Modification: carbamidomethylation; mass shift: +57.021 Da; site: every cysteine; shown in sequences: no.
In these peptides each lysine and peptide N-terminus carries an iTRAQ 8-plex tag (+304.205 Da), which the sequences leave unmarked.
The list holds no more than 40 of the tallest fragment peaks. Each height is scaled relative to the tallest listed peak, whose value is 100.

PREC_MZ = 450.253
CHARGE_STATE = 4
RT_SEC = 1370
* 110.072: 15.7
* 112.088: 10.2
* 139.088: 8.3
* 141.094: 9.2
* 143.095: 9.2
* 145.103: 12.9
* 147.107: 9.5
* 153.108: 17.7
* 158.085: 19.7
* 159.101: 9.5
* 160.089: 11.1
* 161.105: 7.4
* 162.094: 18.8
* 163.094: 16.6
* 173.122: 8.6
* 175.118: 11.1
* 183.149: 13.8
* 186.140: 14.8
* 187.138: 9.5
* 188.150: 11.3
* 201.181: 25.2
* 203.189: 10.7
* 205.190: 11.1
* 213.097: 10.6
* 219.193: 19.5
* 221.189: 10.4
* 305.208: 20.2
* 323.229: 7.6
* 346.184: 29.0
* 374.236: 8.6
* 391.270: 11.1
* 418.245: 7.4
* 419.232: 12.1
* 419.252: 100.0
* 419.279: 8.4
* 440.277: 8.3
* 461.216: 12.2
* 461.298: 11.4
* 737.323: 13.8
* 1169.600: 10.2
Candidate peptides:
1. NPIKFEDGNR - secure, 99%
PTMs: only the fixed ones
Elemental formula: C65[13C]14H128N22[15N]2O23
Calculated mass: 1796.9995 Da
Backbone bonds with an ion: 6 of 9
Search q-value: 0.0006
Protein: Protein disulfide-isomerase (PDIA4, A0ABI8A4T8)
Position in protein: 763-772
Species: Felis catus
Neutral mass: 1796.983 Da
Order taken from the database: P2-I3, F5-E6, G8-N9
Peak annotations:
175.12	y1
346.18	y3
461.22	y4
737.32	y6
1169.60	y7
419.25	b1
112.09	immonium R-NH3

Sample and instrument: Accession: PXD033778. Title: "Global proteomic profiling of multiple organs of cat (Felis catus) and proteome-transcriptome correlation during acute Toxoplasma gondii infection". In terms of species, the sample is from Felis catus. Sample conditions: time: 7 days post-infection. The digestion used trypsin. Data were collected on TripleTOF 5600.